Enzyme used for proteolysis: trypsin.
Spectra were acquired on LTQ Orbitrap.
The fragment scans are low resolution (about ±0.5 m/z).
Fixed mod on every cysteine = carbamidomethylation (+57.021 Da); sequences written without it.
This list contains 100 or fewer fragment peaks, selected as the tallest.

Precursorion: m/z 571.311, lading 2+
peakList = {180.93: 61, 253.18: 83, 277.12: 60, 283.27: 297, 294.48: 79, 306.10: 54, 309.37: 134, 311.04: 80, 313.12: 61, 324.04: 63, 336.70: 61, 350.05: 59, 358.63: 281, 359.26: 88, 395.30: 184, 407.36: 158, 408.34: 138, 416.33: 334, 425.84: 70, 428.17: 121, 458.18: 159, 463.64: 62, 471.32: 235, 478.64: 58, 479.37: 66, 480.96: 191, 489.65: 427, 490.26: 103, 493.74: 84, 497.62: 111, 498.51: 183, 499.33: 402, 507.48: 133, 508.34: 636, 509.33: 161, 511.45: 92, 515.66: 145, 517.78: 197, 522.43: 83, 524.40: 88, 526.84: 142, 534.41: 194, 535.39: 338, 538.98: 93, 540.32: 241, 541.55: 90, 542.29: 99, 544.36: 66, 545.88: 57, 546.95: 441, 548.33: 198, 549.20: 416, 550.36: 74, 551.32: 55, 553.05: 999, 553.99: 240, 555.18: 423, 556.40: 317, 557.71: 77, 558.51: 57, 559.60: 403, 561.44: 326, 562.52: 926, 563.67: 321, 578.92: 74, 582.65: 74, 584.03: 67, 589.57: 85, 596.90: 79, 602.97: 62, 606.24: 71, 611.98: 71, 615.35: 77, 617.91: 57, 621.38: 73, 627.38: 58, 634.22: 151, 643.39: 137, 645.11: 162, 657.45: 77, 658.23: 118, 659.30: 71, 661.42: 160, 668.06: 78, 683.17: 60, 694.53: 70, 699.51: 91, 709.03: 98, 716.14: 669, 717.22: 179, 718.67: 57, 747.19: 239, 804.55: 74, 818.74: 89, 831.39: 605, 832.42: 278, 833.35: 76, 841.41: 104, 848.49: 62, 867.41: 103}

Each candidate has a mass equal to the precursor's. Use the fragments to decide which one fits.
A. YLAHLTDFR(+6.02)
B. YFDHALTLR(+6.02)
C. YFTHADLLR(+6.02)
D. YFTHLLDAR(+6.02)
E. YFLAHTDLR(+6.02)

Choice B, YFDHALTLR(+6.02). Matched fragment ions of the b and y series: 9 for A, 17 for B, 11 for C, 7 for D and 11 for E.

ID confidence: 99%
Identified fragments: 180.93 y1, 277.12 y2-NH3, 311.04 b2, 358.63 y6 2+, 395.30 y3, 416.33 y7 2+, 489.65 y8 2+, 508.34 y4, 509.33 y4 isotope, 562.52 p-H2O 2+, 634.22 b5, 716.14 y6, 717.22 y6 isotope, 747.19 b6, 831.39 y7, 832.42 y7 isotope, 848.49 b7